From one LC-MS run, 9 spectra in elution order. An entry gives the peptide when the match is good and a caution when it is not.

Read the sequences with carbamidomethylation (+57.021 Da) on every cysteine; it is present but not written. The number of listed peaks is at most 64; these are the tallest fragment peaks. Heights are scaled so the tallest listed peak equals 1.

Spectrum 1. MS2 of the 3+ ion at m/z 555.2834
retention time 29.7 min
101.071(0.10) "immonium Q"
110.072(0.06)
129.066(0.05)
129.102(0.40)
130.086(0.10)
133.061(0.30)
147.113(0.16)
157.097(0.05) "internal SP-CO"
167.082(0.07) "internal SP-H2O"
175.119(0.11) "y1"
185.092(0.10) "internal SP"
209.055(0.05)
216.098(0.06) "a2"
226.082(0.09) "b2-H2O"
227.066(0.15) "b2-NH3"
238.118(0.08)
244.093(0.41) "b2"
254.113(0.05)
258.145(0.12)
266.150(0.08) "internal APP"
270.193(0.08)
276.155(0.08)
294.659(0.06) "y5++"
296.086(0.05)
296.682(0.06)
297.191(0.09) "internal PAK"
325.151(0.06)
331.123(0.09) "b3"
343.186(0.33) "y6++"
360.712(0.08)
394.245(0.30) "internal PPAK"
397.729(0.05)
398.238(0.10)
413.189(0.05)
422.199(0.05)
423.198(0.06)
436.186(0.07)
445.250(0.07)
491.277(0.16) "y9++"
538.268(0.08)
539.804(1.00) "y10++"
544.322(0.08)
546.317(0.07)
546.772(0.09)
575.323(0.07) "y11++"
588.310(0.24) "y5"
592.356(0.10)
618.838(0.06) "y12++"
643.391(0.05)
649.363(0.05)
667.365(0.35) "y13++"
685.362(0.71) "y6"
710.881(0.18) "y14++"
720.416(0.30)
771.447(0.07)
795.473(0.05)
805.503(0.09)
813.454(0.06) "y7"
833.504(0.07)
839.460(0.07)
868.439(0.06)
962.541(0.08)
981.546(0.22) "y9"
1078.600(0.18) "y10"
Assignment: N[Deamidated]QSPSAPPAKPPSTQR
How sure: 55%
Other candidates: NQ[Deamidated]SPSAPPAKPPSTQR (confidence 45%)
Positional isomers that this scan does not fully resolve.
Species: Homo sapiens

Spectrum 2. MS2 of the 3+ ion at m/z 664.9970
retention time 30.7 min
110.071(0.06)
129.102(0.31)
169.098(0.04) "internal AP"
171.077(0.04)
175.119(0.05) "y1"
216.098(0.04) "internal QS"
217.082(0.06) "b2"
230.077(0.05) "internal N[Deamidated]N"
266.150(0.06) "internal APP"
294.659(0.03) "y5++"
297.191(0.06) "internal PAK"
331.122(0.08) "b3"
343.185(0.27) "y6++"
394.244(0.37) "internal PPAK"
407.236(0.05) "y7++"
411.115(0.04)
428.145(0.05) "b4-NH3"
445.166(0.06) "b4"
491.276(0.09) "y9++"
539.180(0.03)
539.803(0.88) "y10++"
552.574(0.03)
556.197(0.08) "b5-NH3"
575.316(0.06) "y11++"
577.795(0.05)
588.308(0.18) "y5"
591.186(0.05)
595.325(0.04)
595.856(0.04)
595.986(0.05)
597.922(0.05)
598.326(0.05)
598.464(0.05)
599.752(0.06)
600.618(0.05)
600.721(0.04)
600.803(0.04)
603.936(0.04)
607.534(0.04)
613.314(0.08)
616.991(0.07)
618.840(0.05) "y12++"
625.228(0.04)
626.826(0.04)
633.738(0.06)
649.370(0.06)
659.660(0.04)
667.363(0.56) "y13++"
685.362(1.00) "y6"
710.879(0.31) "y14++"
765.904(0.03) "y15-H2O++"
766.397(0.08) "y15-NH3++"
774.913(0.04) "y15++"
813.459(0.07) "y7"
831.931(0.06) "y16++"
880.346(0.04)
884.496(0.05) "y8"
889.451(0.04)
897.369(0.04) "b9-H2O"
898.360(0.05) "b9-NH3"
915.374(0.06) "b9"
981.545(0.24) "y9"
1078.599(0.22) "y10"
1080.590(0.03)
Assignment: TN[Deamidated]NNQSPSAPPAKPPSTQR
How sure: 50%
Other candidates: TNN[Deamidated]NQSPSAPPAKPPSTQR (confidence 45%)
Positional isomers that this scan does not fully resolve.
Species: Homo sapiens

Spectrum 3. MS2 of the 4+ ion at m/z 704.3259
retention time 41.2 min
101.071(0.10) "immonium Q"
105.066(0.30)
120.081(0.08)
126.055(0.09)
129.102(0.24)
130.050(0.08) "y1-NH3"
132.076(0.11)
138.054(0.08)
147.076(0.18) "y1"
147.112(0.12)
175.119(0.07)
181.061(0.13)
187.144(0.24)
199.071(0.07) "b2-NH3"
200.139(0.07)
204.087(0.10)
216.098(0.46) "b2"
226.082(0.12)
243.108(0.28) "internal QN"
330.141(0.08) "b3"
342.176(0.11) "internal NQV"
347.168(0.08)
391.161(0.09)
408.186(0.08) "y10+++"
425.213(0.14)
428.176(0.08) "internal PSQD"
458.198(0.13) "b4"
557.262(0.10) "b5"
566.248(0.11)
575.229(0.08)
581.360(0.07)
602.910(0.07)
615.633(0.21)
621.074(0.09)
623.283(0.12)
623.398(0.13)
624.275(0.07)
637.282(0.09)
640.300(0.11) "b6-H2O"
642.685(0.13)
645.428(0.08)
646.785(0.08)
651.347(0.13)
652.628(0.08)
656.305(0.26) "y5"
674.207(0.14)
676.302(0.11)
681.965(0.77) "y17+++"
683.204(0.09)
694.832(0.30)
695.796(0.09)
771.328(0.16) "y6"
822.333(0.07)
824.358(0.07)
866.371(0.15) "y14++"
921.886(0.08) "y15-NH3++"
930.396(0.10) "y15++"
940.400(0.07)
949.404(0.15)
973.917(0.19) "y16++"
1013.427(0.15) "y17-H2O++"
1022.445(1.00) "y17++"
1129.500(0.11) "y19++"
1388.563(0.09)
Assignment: SQNQVTIPSQDQEHGHKEN[Deamidated]KMSYQ
How sure: 95%
Explained intensity: 50%; Species: Homo sapiens; Residues whose order the peaks leave open: S1-Q2, T6-I7, D11-H14, G15-E18, K20-Y23

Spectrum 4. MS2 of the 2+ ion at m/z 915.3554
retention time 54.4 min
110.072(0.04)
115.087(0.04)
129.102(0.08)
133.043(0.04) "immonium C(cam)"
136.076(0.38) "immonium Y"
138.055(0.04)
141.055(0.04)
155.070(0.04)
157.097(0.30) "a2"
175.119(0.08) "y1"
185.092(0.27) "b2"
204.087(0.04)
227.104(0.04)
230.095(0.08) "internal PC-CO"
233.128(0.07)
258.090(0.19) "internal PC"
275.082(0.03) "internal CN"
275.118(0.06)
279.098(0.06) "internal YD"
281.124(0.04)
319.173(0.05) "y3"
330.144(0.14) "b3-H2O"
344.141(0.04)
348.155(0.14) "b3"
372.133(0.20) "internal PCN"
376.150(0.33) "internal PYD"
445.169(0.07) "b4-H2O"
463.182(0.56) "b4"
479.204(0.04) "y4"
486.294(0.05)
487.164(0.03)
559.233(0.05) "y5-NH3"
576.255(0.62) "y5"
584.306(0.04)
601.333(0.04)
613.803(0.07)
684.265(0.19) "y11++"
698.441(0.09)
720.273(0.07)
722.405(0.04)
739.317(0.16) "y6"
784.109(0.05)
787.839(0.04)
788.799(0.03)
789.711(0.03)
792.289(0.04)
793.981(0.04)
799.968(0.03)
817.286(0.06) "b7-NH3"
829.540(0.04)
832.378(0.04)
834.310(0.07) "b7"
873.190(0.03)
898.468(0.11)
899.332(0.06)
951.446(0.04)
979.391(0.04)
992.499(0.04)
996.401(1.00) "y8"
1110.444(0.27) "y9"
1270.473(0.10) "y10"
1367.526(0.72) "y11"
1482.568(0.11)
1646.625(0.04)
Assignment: SPYDPCNPCYPCGSR
How sure: 99%
Explained intensity: 77%; Species: Homo sapiens; Residues whose order the peaks leave open: S1-P2, P8-C9, G13-S14

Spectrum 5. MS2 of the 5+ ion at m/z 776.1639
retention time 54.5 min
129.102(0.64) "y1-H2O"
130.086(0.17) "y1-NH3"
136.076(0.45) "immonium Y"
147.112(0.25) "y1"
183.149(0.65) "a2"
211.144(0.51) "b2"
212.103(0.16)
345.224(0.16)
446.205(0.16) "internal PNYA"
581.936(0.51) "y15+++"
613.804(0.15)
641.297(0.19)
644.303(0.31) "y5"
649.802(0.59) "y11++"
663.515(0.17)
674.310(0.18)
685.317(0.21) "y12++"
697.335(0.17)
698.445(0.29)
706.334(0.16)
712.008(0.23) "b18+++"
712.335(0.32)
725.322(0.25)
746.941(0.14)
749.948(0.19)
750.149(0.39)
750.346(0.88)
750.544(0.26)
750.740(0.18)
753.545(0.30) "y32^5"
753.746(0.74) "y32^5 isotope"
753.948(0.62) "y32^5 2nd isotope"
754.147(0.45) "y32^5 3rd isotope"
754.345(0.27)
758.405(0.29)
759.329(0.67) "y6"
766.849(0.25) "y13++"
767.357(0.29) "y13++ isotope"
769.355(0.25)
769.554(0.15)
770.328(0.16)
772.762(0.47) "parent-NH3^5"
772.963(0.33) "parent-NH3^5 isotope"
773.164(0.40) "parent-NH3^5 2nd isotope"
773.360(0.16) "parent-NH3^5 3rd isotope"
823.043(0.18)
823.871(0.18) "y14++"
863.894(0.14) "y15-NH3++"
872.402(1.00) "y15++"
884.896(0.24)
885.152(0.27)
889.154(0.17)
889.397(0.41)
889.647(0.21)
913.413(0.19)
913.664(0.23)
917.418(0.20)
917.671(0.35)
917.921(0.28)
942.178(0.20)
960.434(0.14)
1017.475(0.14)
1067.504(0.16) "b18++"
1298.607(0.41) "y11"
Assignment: LPLNEDVNKQEEKNEDHTPNYAPANEKN[Deamidated]GNYYK
How sure: 85%
Explained intensity: 57%; Species: Homo sapiens; Residues whose order the peaks leave open: L3-T18, P23-K27, G29-Y32

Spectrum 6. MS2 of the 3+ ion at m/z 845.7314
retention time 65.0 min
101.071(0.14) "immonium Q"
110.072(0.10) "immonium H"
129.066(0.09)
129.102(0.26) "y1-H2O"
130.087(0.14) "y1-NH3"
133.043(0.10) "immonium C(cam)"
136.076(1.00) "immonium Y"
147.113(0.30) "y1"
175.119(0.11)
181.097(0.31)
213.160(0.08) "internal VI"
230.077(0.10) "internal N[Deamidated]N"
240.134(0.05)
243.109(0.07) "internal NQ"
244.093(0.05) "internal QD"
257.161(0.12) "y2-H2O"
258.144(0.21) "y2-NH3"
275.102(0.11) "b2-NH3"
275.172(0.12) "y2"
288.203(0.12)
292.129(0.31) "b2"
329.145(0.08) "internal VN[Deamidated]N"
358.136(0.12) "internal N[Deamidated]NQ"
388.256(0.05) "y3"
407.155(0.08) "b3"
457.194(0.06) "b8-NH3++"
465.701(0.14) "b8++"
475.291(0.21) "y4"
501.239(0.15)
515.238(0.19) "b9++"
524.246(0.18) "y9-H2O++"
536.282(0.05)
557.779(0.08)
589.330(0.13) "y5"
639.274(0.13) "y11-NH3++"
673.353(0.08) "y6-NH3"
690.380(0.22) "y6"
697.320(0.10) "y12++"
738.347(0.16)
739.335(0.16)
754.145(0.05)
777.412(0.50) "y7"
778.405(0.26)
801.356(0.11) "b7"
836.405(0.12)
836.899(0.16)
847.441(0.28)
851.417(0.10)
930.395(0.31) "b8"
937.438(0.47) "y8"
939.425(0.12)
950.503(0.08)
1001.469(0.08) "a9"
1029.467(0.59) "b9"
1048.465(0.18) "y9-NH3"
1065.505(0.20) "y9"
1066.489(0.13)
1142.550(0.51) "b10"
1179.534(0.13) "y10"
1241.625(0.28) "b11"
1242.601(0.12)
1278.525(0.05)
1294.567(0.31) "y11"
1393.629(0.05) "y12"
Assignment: YQDSLGHEVIVN[Deamidated]NQCSTNSLQK
How sure: 80%
Other candidates: YQDSLGHEVIVNN[Deamidated]QCSTNSLQK (confidence 10%)
Positional isomers that this scan does not fully resolve.
Species: Homo sapiens

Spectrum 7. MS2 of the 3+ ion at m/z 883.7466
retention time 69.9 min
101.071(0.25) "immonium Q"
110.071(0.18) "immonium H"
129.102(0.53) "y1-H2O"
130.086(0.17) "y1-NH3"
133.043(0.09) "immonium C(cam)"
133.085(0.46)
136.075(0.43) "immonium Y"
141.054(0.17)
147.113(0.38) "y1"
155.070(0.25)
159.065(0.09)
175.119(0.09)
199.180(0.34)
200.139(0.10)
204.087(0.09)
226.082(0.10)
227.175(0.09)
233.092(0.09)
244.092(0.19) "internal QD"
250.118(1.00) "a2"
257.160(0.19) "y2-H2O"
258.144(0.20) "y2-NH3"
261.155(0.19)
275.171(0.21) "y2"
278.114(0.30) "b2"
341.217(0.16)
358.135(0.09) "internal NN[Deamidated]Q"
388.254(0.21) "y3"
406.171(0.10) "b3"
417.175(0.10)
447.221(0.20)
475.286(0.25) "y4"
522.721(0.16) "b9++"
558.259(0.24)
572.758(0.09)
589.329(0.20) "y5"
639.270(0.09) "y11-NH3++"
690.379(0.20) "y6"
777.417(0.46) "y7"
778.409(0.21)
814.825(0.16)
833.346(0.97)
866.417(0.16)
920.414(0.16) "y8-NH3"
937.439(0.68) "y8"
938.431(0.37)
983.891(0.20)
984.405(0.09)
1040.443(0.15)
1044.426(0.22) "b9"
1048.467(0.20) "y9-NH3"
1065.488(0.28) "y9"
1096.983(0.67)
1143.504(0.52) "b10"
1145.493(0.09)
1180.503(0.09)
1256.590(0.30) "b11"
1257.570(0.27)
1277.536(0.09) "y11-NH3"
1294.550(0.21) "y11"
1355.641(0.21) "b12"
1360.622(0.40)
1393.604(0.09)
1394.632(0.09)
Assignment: NYQDSLGHEVIVNN[Deamidated]QCSTNSLQK
How sure: 80%
Other candidates: NYQDSLGHEVIVN[Deamidated]NQCSTNSLQK (confidence 15%)
Positional isomers that this scan does not fully resolve.
Species: Homo sapiens

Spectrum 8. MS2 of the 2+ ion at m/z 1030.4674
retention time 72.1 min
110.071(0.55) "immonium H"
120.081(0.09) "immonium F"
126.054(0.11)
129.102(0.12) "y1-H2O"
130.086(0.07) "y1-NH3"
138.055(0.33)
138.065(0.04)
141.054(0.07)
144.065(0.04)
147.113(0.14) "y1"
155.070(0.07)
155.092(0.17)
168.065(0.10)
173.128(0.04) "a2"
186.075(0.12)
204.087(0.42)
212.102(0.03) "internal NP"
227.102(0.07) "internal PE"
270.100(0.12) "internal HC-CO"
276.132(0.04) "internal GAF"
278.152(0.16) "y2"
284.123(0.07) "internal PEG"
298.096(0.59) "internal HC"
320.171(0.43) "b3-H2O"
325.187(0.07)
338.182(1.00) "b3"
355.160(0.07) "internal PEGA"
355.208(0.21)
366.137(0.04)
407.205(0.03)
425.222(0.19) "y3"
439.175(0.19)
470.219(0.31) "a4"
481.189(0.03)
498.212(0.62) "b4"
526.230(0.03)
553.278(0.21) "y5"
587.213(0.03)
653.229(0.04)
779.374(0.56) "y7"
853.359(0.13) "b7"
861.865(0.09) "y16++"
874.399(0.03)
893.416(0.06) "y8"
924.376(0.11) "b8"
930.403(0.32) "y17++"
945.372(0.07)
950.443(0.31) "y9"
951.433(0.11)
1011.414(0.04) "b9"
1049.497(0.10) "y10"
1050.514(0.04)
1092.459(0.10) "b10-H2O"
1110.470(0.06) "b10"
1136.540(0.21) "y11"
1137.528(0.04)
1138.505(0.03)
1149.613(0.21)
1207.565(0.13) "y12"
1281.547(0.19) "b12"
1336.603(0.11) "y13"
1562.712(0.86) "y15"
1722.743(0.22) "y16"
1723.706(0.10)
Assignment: SIHCPEEASVGNPEGAFMK
How sure: 99%
Explained intensity: 75%; Species: Homo sapiens; Residues whose order the peaks leave open: S1-I2, P5-E6, P13-E14, G15-A16

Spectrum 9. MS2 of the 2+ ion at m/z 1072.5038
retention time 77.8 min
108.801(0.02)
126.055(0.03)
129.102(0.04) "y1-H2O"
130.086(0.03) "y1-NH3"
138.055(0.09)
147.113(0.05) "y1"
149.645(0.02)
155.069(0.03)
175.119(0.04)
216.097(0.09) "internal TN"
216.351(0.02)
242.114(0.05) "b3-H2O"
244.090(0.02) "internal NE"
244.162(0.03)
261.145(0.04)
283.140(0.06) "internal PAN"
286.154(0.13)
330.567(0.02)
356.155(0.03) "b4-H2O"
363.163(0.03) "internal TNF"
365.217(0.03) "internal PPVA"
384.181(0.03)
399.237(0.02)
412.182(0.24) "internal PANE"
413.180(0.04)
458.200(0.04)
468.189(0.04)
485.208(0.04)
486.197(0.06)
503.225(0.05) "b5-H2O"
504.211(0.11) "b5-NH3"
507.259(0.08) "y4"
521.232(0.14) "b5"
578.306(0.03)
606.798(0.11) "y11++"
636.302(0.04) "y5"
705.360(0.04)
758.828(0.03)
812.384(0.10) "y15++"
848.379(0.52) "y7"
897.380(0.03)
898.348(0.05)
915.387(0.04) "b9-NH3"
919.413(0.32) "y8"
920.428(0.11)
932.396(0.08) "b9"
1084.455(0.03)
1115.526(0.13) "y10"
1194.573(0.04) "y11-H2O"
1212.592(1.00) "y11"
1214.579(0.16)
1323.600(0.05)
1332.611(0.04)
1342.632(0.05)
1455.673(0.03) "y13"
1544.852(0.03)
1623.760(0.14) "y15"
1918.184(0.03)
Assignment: GTTNFPANEPPVAPDESCLK
How sure: 90%
Explained intensity: 72%; Species: Homo sapiens; Residues whose order the peaks leave open: G1-F5, P6-A7, N8-E9, P11-V12, P14-D15, S17-L19

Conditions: The sample originates from Homo sapiens. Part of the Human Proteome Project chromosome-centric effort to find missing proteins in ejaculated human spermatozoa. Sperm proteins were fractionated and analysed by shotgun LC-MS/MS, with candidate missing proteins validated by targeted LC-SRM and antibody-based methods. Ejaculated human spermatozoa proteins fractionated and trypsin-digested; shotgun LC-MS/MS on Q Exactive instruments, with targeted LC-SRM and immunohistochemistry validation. Conditions of this sample: material: ejaculated spermatozoa. Precursor fragmentation: HCD.